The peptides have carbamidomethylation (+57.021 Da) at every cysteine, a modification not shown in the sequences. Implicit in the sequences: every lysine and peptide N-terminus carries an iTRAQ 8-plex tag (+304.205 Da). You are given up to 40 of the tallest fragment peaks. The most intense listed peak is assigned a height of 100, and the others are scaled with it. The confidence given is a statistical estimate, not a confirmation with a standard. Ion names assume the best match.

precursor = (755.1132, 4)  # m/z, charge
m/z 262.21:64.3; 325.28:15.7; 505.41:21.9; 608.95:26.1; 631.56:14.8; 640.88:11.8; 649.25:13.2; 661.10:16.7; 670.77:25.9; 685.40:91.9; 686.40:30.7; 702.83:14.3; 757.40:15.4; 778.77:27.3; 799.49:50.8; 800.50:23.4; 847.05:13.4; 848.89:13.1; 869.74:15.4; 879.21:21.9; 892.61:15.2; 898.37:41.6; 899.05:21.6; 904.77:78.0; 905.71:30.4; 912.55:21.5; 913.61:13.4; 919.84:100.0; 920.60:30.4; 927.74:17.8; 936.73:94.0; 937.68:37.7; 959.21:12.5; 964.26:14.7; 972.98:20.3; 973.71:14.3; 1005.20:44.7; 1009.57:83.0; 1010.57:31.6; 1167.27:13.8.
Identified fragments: 262.21 = y(2); 685.40 = y(6); 799.49 = y(7); 912.55 = y(8); 1009.57 = y(9); 505.41 = y(9)++; 631.56 = y(11)++; 869.74 = y(15)++; 640.88 = b(9)++; 879.21 = b(13)++; 936.73 = b(14)++; 1005.20 = b(15)++; 670.77 = b(15)+++; 702.83 = b(16)+++; 1167.27 = b(18)++; 778.77 = b(18)+++; 848.89 = b(20)+++; 919.84 = b(22)+++; 927.74 = b(14)-H2O++; 686.40 = y(6) iso1; 800.50 = y(7) iso1; 913.61 = y(8) iso1; 1010.57 = y(9) iso1
Peptide matches:
- ANM(+15.99)GVSREDVTFEDHPLNPNPDSR - 0.90
Modifications: oxidation on M3 | Formula: C119[13C]7H197N38[15N]O45S | Matched intensity: 67% | Backbone bonds with an ion: 9 of 23 | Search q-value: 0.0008 | Order not fixed by the main ion series: A1-D9, V10-E13, P19-N20, P21-D22, S23-R24

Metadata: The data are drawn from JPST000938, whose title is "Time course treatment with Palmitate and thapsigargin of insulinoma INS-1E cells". Source species: Rattus rattus. Sample conditions: material: INS-1E insulinoma cells; strain: INS-1E. Peptides were generated by digestion with trypsin. MS instrument: LTQ Orbitrap Velos | fragmentation: CID. Fragment tolerance: 0.5 m/z.